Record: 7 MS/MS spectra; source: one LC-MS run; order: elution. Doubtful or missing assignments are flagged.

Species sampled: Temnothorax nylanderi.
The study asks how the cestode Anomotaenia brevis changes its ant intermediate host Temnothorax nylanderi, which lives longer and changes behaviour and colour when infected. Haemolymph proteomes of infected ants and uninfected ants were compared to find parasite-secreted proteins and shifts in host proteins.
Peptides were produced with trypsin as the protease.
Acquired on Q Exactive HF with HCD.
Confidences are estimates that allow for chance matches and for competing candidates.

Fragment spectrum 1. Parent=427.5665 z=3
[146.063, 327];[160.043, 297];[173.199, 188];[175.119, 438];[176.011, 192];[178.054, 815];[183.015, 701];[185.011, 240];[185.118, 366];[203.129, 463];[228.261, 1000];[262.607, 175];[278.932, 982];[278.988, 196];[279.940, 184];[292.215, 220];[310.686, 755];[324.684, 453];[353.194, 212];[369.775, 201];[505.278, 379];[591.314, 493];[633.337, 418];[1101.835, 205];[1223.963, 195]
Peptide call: VTRPH[Carbamidomethyl]GASGSVR
Posterior probability: 35%
Runners-up: none of these - 65%
Labelled peaks: y11++ = 591.314, b5++ = 324.684, y1 = 175.119, y7 = 633.337, y5 = 505.278, b6++ = 353.194

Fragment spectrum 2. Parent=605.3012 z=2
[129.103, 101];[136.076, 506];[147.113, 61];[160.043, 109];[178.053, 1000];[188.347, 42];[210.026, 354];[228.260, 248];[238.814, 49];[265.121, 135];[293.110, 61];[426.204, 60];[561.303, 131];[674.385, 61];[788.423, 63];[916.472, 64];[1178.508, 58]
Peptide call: YEQNLSQQAK at M+1
Posterior probability: 99%
Chemical formula: C51H81N15O19
Calculated mass: 1207.5833 Da
Labelled peaks: Imm-Y = 136.076, a2 = 265.121, y5 = 561.303, y1-H2O = 129.103, y8 = 916.472, y7 = 788.423, y6 = 674.385, b2 = 293.110, y1 = 147.113

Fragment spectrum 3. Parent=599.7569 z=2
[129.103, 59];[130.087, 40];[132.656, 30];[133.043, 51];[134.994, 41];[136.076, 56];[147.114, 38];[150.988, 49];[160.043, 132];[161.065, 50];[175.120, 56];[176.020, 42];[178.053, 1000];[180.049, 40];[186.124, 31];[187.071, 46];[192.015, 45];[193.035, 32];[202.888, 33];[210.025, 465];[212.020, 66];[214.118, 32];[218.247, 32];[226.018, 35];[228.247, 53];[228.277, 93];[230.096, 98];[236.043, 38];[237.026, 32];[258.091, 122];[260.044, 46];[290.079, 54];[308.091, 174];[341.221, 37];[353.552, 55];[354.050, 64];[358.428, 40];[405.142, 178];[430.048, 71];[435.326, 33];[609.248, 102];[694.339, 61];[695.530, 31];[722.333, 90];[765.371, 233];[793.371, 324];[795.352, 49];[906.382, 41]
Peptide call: YRC[Carbamidomethyl]ELAPC[Carbamidomethyl]E at M+1
Posterior probability: 98%
Chemical formula: C49H76N14O17S2
Calculated mass: 1196.4954 Da
Labelled peaks: b6 = 793.371, a6 = 765.371, y3 = 405.142, y2 = 308.091, b4 = 609.248, b5 = 722.333, a5 = 694.339, Imm-Y = 136.076, y2-H2O = 290.079, Imm-C(cam) = 133.043

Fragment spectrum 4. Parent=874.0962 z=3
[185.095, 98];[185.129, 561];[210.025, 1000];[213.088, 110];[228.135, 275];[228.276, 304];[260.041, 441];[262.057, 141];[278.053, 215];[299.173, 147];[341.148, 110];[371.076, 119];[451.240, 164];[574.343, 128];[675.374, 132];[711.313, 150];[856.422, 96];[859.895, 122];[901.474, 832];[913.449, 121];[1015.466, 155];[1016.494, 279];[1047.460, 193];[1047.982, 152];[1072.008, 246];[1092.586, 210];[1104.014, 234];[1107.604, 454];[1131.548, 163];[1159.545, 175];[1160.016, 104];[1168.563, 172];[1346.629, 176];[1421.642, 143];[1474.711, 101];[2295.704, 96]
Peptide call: LAVQLDM[Oxidation]IDEQSKDDPETAQTVR at M+2
Posterior probability: 90%
Chemical formula: C108H180N30O43S
Calculated mass: 2617.2541 Da
Labelled peaks: y8 = 901.474, b2 = 185.129, y9 = 1016.494, y19-CH4SO++ = 1072.008, y19++ = 1104.014, y18++ = 1047.460, y12 = 1346.629, y20-NH3++ = 1159.545, y8++ = 451.240, y10 = 1131.548, y18-CH4SO++ = 1015.466, int AVQ = 299.173, y6 = 675.374, y15++ = 859.895, y13 = 1474.711

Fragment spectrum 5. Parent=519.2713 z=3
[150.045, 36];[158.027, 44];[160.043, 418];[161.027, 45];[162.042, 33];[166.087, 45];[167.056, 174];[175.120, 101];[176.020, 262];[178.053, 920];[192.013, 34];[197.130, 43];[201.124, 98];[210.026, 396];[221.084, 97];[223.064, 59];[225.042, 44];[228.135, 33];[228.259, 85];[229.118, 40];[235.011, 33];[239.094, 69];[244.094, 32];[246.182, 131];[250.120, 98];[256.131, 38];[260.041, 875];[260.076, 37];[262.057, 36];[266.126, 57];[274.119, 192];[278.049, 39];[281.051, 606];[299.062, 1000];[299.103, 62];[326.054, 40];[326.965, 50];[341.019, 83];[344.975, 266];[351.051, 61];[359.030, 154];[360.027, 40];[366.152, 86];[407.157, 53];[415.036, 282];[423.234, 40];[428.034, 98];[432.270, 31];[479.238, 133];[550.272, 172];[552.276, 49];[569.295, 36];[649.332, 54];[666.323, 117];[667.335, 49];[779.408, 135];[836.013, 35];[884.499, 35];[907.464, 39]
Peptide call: [Carbamidomethyl]-HGNIAVQLNEFTR
Posterior probability: 30%
Runners-up: H[Carbamidomethyl]GNIAVQLNEFTR - 10%; none of these - 60%
Too few site-determining ions to place the modification firmly.
Labelled peaks, assuming the first: b5 = 550.272, y6 = 779.408, b4 = 479.238, y5 = 666.323, y1 = 175.120, b3 = 366.152, b6 = 649.332, y4 = 552.276, y3 = 423.234, y7 = 907.464

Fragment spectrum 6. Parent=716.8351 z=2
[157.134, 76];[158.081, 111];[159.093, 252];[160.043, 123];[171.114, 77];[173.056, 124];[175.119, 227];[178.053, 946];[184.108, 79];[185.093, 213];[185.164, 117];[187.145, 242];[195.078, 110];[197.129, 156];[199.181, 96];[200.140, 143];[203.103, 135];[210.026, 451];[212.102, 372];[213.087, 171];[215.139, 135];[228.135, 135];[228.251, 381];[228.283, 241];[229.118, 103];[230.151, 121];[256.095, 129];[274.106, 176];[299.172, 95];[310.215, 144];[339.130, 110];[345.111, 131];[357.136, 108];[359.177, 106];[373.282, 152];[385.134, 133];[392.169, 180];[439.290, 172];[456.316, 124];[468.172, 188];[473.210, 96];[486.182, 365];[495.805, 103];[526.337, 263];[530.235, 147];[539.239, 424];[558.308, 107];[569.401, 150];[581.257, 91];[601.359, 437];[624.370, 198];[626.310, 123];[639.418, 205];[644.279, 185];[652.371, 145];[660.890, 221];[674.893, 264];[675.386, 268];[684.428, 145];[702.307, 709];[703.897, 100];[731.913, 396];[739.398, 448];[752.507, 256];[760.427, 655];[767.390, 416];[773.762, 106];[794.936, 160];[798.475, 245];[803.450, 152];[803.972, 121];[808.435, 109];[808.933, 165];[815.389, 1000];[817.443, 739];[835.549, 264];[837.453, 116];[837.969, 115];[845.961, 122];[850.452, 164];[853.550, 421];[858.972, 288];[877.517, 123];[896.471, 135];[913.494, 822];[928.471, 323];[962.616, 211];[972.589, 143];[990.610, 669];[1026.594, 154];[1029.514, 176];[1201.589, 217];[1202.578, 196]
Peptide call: ETGDTILYFGC[Carbamidomethyl]R at M+1
Posterior probability: 99%
Chemical formula: C62H94N16O21S
Calculated mass: 1430.6500 Da
Labelled peaks: y6 = 815.389, y5 = 702.307, y4 = 539.239, b5-H2O = 486.182, y7 = 928.471, y1 = 175.119, y10 = 1201.589, y3 = 392.169, y8 = 1029.514, b2-H2O = 213.087, a2 = 203.103, b4-H2O = 385.134

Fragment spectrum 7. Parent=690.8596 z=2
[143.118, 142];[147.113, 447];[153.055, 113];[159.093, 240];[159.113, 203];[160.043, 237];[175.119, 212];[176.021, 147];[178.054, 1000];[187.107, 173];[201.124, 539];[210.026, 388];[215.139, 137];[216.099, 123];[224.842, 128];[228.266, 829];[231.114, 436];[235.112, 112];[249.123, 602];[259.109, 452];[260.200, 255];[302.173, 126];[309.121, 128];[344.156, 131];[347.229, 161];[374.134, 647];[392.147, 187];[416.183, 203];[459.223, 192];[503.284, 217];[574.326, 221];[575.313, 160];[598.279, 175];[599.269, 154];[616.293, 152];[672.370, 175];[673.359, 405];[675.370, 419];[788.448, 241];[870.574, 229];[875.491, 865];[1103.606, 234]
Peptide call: EFDISLTAQDIK at M+1
Posterior probability: 99%
Chemical formula: C61H98N14O22
Calculated mass: 1378.6980 Da
Labelled peaks: y8 = 875.491, b3-H2O = 374.134, a2 = 249.123, b2-H2O = 259.109, y1 = 147.113, y6 = 675.370, y2 = 260.200, y7 = 788.448, y10 = 1103.606, y5 = 574.326, y4 = 503.284, b3 = 392.147, int SLT = 302.173